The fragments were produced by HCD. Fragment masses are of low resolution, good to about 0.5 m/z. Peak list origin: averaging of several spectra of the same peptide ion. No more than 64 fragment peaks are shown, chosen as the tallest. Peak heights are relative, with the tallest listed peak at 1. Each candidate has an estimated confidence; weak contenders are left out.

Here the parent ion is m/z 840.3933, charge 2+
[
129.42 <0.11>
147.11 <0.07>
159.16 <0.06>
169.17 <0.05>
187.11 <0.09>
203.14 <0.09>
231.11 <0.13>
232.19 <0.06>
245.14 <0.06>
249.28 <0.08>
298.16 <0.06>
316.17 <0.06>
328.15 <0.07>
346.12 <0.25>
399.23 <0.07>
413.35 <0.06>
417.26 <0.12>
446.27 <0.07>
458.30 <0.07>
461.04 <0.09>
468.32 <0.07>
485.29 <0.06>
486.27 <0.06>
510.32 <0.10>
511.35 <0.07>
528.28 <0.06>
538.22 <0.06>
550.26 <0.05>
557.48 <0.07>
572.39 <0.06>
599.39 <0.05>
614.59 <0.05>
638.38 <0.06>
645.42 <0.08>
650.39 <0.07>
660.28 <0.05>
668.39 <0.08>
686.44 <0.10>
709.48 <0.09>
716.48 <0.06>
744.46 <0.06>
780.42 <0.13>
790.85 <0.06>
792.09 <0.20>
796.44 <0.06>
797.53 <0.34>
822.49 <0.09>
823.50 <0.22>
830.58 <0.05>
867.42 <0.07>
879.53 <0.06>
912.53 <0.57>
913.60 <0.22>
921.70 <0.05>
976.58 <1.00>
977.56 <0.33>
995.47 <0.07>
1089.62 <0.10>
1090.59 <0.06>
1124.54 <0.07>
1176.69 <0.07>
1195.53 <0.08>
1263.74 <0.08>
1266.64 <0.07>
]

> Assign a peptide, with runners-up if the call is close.
TEDASSLPVAAQM(ox)SEK
Confidence: near certain
Next best: nothing close

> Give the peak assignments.
147.11 y1; 203.14 a2; 231.11 b2; 328.15 b3-H2O; 346.12 b3; 399.23 b4-H2O; 417.26 b4; 486.27 b5-H2O; 510.32 y4; 638.38 y5; 686.44 b7-H2O; 709.48 y6; 780.42 y7; 879.53 y8; 976.58 y9; 977.56 y9 iso1; 1089.62 y10; 1090.59 y10 iso1; 1176.69 y11; 1263.74 y12

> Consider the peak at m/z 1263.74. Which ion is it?
At m/z 1263.74 the ion is y12, which denotes the last 12 residues (SSLPVAAQMSEK), charge 1+.

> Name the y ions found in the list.
y1, y4, y5, y6, y7, y8, y9, y10, y11 and y12.